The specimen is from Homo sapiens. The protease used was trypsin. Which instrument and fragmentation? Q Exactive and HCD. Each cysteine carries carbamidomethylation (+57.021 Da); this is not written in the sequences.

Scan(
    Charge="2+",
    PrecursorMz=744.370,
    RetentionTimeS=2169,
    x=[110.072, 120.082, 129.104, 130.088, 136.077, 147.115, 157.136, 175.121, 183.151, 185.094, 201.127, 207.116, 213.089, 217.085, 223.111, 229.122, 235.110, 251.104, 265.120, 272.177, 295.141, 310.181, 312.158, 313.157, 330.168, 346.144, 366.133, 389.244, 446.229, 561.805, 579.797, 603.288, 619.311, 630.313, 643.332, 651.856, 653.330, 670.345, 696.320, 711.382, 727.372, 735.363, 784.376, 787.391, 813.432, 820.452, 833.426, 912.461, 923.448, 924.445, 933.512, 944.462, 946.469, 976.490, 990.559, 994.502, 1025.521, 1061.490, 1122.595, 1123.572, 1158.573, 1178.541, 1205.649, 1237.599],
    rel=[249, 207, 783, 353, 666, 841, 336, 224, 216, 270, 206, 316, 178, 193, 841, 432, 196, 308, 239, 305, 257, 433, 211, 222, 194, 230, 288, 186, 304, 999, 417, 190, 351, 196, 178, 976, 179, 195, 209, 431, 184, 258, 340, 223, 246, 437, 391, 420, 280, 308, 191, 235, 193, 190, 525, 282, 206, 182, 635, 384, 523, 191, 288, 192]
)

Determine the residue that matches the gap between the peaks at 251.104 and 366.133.
Between the peaks lies a gap of 115.029, matching aspartate (D), for which the residue mass is 115.027.

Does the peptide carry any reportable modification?
No modification to report.

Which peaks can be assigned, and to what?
{"129.10": "y1-18", "130.09": "y1-17", "136.08": "imm. Y", "147.12": "y1", "223.11": "a2", "251.10": "b2", "310.18": "y2", "366.13": "b3", "561.81": "y9(2+)", "619.31": "y10(2+)", "653.33": "y5", "735.36": "p-18(2+)", "784.38": "y6", "912.46": "y7", "1025.52": "y8", "1061.49": "b9-18", "1122.60": "y9", "1178.54": "b10", "1237.60": "y10"}

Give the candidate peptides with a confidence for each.
SYDPLKMDEVYK 99%

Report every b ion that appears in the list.
b2, b3 and b10.